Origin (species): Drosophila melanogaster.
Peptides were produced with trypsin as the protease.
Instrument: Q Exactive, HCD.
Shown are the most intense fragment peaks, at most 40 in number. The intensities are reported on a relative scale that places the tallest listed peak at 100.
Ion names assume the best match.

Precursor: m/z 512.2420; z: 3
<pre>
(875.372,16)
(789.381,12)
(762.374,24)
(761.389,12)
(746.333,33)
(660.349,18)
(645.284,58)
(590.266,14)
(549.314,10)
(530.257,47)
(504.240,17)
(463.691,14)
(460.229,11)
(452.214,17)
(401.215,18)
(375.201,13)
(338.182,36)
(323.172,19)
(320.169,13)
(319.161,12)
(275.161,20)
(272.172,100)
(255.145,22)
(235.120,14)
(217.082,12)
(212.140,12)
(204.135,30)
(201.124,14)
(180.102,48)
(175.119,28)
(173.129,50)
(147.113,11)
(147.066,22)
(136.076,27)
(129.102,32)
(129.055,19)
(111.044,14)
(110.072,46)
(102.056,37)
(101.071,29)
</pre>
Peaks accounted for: 101.071 = Imm-Q; 102.056 = Imm-E; 110.072 = Imm-H; 173.129 = a2; 175.119 = y1; 201.124 = b2; 217.082 = TD internal; 235.120 = HP internal; 255.145 = y2-NH3; 272.172 = y2; 320.169 = b3-H2O; 323.172 = PPQ internal; 338.182 = b3; 401.215 = y3; 452.214 = PPQE internal; 460.229 = HPPQ internal; 530.257 = y4; 590.266 = y10-H2O++; 645.284 = y5; 660.349 = b6; 746.333 = y6; 875.372 = y7
Proposed sequence: TVHPPQETDEEPR 99%
Mods: none
Intensity explained: 65%
Bond coverage: 9 of 12
Protein: Large ribosomal subunit protein uL22m (mRpL22, Q9VXB5)
Position in protein: 76-88
Taxon: Drosophila melanogaster
Stretches of unproven order: T1-V2, P4-Q6